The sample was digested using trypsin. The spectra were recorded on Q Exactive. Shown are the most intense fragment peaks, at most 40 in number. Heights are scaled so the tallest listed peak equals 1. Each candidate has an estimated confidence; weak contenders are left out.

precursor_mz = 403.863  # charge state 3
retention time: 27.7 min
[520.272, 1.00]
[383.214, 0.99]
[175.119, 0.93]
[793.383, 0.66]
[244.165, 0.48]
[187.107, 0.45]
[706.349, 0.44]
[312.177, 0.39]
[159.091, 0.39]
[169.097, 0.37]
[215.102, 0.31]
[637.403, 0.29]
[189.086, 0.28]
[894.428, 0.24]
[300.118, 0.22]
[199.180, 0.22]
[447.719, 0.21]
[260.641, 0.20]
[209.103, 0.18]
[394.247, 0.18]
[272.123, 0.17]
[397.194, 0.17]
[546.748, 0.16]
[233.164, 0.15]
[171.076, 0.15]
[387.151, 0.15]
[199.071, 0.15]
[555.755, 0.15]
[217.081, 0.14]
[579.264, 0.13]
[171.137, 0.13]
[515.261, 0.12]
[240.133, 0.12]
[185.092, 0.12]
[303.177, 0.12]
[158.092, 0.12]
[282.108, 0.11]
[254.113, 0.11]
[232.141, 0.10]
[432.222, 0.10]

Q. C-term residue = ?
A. Arginine, i.e. R.

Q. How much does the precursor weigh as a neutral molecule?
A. Evaluating 3 × (m/z − 1.00728) gives 1208.567 Da.

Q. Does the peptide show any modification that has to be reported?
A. No modification to report.

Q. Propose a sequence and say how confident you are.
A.
1. VDTTSWHAHR: confident, 99%

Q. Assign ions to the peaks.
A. 175.119 = y1, 312.177 = y2, 383.214 = y3, 520.272 = y4, 260.641 = y4²⁺, 706.349 = y5, 793.383 = y6, 397.194 = y6²⁺, 894.428 = y7, 447.719 = y7²⁺, 555.755 = y9²⁺, 215.102 = b2, 158.092 = y1-NH3, 546.748 = y9-H2O²⁺, 187.107 = a2, 171.076 = int. TS-H2O, 189.086 = int. TS, 199.071 = int. DT-H2O, 209.103 = int. HA, 217.081 = int. DT, 159.091 = immonium W

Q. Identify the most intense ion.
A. m/z 520.272: y4, the last 4 residues (HAHR), charge 1+.

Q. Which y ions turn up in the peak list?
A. y1, y2, y3, y4, y5, y6, y7 and y9.

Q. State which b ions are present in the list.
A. b2.

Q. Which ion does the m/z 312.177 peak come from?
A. m/z 312.177 represents y2, namely the last 2 residues (HR), charge 1+.